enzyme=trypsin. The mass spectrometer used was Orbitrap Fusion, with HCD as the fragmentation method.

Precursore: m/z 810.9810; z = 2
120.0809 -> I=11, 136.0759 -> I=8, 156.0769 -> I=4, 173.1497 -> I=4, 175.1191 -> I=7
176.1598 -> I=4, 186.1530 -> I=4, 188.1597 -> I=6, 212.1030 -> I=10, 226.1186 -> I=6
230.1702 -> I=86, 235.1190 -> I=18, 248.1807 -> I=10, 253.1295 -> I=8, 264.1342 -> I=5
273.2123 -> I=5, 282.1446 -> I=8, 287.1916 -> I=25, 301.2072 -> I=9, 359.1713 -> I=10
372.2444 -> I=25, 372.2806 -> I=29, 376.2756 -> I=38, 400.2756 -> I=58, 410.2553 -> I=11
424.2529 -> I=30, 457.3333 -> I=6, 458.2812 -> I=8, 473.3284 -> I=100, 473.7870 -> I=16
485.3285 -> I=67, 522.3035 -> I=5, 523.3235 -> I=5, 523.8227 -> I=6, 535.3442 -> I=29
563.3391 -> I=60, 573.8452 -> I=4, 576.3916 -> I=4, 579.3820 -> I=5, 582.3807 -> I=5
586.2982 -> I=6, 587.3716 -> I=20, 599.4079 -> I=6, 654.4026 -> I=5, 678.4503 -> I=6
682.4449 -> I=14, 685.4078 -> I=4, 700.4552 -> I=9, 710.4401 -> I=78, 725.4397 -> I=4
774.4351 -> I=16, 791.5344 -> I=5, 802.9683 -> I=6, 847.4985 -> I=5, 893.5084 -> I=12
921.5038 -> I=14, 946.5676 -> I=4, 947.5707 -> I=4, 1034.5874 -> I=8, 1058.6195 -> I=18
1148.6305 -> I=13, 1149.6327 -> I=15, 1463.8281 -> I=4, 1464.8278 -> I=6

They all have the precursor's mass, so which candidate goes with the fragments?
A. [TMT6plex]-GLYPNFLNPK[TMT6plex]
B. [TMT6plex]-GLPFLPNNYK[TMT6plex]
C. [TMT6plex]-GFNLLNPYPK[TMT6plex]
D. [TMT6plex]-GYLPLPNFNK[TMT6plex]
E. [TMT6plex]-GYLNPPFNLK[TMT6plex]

The answer is A. Matched b and y ion counts: 12 for A, 3 for B, 6 for C, 4 for D and 5 for E.

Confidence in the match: 0.99
Peak annotations: 376.2756 [y1], 473.3284 [y2], 587.3716 [y3], 700.4552 [y4], 1058.6195 [y7], 287.1916 [b1], 400.2756 [b2], 563.3391 [b3], 774.4351 [b5], 921.5038 [b6], 1034.5874 [b7], 1148.6305 [b8], 682.4449 [y4-H2O], 372.2806 [a2], 535.3442 [a3], 893.5084 [a6], 212.1030 [int(PN)], 359.1713 [int(PNF)], 586.2982 [int(PNFLN)], 120.0809 [immonium F], 136.0759 [immonium Y], 230.1702 [tag ion], 1149.6327 [b8 isotope]